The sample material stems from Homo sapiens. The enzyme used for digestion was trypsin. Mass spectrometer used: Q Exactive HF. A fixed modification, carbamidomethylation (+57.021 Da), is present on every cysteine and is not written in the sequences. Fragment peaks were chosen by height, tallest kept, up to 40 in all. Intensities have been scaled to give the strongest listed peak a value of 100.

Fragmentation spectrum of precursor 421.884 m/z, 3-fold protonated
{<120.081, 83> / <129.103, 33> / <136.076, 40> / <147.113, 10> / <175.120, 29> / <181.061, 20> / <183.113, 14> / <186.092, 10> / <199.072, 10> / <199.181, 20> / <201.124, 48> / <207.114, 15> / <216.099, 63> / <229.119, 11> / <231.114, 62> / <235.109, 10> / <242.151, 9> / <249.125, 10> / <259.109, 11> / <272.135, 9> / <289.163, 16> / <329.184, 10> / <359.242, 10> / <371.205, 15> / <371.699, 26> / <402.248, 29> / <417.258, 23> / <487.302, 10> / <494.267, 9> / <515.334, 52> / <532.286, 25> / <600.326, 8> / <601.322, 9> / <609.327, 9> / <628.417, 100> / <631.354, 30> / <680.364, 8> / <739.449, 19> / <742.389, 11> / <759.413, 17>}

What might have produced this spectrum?
EFDLQVDNRK, probability 0.99

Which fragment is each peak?
120.08 (Imm-F) | 129.10 (y1-H2O) | 147.11 (y1) | 249.13 (a2) | 259.11 (b2-H2O) | 371.21 (y6-H2O²⁺) | 371.70 (y6-NH3²⁺) | 417.26 (y3) | 494.27 (y8²⁺) | 532.29 (y4) | 631.35 (y5) | 742.39 (y6-NH3) | 759.41 (y6)

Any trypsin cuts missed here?
Yes, 1; the enzyme did not cut after R9.

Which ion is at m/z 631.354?
The peak at m/z 631.354 is y5: the last 5 residues (VDNRK), charge 1+.

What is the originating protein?
Laminin subunit gamma-2 (LAMC2, Q13753), residues 957 to 966.